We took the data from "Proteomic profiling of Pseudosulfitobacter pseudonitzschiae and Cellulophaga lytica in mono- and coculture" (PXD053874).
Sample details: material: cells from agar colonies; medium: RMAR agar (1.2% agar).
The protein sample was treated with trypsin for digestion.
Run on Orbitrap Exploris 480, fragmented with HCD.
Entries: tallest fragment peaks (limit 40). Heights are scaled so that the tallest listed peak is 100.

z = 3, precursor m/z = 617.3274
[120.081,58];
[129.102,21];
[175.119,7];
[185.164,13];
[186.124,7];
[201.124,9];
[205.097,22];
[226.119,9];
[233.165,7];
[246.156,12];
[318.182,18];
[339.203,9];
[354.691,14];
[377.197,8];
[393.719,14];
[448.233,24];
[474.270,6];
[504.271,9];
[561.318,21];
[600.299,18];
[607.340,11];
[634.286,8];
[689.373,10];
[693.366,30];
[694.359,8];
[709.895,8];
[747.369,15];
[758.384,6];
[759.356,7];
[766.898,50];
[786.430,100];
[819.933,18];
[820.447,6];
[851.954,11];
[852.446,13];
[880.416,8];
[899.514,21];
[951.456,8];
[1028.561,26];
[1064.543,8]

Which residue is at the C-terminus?
Arginine [R].

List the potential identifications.
FGIFGDGKELPQLAMAR
Probability correct: 0.99

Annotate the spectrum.
ion	m/z
imm(F)	120.08
y1	175.12
GK internal	186.12
b2	205.10
PQ internal	226.12
y2	246.16
b3	318.18
LPQ internal	339.20
y3	377.20
y7++	393.72
y4	448.23
y5	561.32
y11++	607.34
y6	689.37
y13++	693.37
y14-NH3++	758.38
y14++	766.90
y7	786.43
y16++	851.95
y8	899.51
b9	951.46
y9	1028.56
b10	1064.54

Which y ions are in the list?
y1, y2, y3, y4, y5, y6, y7, y8, y9, y11, y13, y14 and y16.

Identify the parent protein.
3-methyl-2-oxobutanoate dehydrogenase (2-methylpropanoyl-transferring) (Celly_2779, F0RB19, Cellulophaga lytica), residues 48 to 64.

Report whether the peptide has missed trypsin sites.
Yes, 1: after K8.